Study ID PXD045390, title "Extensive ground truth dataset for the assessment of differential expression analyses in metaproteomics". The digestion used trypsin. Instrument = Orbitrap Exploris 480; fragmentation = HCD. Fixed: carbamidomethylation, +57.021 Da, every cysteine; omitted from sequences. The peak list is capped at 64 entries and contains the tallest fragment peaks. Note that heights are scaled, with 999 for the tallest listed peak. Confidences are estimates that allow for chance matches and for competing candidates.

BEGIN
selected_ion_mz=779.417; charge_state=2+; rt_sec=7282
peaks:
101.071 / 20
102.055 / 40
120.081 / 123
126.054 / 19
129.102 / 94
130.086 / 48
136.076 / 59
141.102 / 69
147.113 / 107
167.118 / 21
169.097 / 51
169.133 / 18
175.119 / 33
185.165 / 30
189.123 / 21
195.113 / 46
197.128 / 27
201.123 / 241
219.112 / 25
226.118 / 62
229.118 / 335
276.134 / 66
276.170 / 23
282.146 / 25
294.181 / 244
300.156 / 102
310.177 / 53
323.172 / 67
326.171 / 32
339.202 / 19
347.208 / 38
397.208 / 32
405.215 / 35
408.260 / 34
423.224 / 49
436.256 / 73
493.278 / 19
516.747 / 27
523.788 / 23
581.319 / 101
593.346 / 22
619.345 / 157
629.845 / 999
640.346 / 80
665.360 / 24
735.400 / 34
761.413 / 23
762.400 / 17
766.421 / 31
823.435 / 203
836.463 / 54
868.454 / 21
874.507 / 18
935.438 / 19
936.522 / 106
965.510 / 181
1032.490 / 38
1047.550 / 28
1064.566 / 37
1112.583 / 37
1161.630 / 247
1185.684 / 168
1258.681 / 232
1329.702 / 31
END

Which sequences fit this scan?
DLAPPQIGFPVEFK
Match confidence: almost certain
Runners-up: none in contention

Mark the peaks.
{"y11++": 629.845, "b2": 229.118, "y10": 1161.630, "y2": 294.181, "a2": 201.123, "y11": 1258.681, "y7": 823.435, "y5": 619.345, "imm. F": 120.081, "y1": 147.113, "y8": 936.522, "b3": 300.156, "y10++": 581.319, "y1-H2O": 129.102, "int(PPQIGF)": 640.346, "int(PPQI)": 436.256, "int(AP-CO)": 141.102, "int(PPQ)": 323.172, "int(PQ)": 226.118, "int(AP)": 169.097, "y3": 423.224, "y1-NH3": 130.086, "int(PP)": 195.113, "imm. E": 102.055, "y3-H2O": 405.215, "b7": 735.400, "int(PVE)": 326.171, "b4": 397.208, "y9-NH3": 1047.550, "int(PV)": 197.128, "b3-H2O": 282.146, "y12++": 665.360, "y9-H2O++": 523.788, "y2-H2O": 276.170, "int(PP-CO)": 167.118, "imm. Q": 101.071, "int(PQI)": 339.202, "int(PPQIG)": 493.278, "int(PV-CO)": 169.133}

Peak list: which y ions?
y1, y2, y3, y5, y7, y8, y10, y11 and y12.